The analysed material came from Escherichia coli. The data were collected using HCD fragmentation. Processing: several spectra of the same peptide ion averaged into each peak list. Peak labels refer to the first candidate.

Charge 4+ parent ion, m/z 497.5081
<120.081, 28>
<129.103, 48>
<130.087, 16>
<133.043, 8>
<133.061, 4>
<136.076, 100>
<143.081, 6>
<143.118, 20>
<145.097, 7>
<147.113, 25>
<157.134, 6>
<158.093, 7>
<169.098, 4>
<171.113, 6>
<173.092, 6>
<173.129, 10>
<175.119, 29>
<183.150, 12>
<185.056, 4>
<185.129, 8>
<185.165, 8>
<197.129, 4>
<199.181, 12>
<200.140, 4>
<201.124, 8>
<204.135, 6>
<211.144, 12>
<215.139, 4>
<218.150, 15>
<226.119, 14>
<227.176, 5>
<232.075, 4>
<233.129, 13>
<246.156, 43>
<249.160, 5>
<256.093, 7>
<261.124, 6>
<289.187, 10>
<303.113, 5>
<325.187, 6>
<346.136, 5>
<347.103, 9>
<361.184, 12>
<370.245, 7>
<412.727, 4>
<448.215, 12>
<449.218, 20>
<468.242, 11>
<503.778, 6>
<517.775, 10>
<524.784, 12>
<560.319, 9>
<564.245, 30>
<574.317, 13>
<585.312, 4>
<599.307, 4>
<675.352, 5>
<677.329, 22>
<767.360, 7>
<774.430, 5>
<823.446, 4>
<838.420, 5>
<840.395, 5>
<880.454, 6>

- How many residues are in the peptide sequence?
  The peptide has 17 residues.

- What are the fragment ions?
  imm. Y at 136.08, y1-18 at 129.10, y5 at 564.25, y1 at 147.11, y6 at 677.33, y4 at 449.22, y1-17 at 130.09, y2 at 218.15, int PQ at 226.12, b10(2+) at 574.32, int PY-28 at 233.13, a2 at 183.15, b9(2+) at 524.78, b2 at 211.14, y3 at 289.19, int DC[+57.0215]A at 347.10, imm. C(cam) at 133.04, y2-17 at 201.12, y3(2+) at 145.10, int PQV at 325.19, int AA at 143.08, int PY at 261.12, y7 at 840.40, int C[+57.0215]AA at 303.11, y2-18 at 200.14, b7 at 823.45, int C[+57.0215]A at 232.08

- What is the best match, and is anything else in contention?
  LPYSKPHPQVYLDC[+57.0215]AAK
Certainty: 0.99

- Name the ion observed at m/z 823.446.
  The ion b7 gives the peak at m/z 823.446; it corresponds to the first 7 residues (LPYSKPH), charge 1+.